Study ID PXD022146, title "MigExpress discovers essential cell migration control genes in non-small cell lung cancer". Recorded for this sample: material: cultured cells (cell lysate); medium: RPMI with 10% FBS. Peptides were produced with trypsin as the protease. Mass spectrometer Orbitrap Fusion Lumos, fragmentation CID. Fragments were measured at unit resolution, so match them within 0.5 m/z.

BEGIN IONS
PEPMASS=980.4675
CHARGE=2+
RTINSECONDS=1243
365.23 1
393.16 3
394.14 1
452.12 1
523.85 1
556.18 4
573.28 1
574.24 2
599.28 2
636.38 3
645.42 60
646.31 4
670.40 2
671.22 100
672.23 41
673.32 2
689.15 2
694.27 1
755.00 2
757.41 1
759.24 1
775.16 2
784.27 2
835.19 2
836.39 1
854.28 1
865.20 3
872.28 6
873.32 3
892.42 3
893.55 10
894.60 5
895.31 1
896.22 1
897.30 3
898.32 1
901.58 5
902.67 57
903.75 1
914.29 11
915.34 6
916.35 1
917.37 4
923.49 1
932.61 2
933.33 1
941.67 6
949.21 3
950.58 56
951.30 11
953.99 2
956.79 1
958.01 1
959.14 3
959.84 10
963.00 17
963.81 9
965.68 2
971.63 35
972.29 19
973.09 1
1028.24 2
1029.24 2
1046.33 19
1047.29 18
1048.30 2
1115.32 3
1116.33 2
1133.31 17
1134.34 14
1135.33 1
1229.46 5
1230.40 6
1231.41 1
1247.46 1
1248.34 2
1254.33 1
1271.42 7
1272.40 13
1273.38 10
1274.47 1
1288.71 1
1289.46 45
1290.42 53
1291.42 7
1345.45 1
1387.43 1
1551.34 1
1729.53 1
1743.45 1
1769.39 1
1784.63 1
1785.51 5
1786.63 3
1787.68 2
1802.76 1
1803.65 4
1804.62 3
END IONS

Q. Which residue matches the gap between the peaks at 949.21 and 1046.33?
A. That is a gap of 97.12, so it matches proline (P) (residue mass 97.05).

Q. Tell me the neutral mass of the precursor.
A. From (m/z − 1.00728) × 2 we get 1958.920 Da.

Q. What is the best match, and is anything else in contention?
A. [TMT6plex]-YYDSRPGGYGYGYGR (confidence 99%)

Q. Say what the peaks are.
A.
m/z 452.12: y4+
m/z 672.23: y6+
m/z 892.42: y8+
m/z 949.21: y9+
m/z 1046.33: y10+
m/z 1289.46: y12+
m/z 645.42: y12++
m/z 393.16: b1+
m/z 556.18: b2+
m/z 671.22: b3+
m/z 914.29: b5+
m/z 893.55: b14++
m/z 1029.24: y10-NH3+
m/z 1272.40: y12-NH3+
m/z 897.30: b5-NH3+
m/z 971.63: p-H2O++
m/z 972.29: p-NH3++
m/z 394.14: b1+ iso1
m/z 673.32: y6+ iso1
m/z 898.32: b5-NH3+ iso1
m/z 915.34: b5+ iso1
m/z 1273.38: y12-NH3+ iso1

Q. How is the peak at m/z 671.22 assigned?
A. m/z 671.22 is labelled b3+, which refers to the first 3 residues (YYD), charge 1+.

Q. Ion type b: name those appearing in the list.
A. b1, b2, b3, b5 and b14.

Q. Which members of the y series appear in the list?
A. y4, y6, y8, y9, y10 and y12.

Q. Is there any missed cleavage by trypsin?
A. None present.